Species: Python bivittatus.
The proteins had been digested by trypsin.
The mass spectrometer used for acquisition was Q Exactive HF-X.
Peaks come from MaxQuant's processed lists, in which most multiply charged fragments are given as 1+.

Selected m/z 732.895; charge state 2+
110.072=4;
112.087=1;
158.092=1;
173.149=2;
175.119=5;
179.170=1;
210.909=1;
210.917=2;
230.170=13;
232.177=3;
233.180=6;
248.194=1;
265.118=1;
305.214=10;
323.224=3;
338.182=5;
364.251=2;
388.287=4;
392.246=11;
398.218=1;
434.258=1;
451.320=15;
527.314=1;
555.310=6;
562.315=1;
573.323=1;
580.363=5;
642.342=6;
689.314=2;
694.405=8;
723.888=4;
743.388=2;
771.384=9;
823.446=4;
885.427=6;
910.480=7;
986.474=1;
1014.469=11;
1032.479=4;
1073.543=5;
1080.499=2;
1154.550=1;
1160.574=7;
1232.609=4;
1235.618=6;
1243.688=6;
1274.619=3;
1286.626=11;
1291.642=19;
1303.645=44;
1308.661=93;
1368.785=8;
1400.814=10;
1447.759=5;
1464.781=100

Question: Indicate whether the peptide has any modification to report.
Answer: Yes. Modification list: a TMTpro tag on the N-terminus and a TMTpro tag on K7.

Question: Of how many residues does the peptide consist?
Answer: Peptide length = 7 residues.

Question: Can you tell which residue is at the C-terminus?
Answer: K = lysine.

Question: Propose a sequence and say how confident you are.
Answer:
- (tmtpro)-SYSENEK(tmtpro) | 99%

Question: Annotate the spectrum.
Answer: tag ion = 305.214, a1 = 364.251, b1 = 392.246, y1 = 451.320, a2 = 527.314, b2 = 555.310, y2 = 580.363, b3 = 642.342, y3 = 694.405, precursor-H2O++ = 723.888, a4 = 743.388, b4 = 771.384, y4 = 823.446, b5 = 885.427, y5 = 910.480, a6 = 986.474, b6 = 1014.469, y6 = 1073.543, precursor = 1464.781

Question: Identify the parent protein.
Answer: CDKN2AIP N-terminal-like protein isoform X1 (CDKN2AIPNL, A0A9F2N608), residues 20 to 26.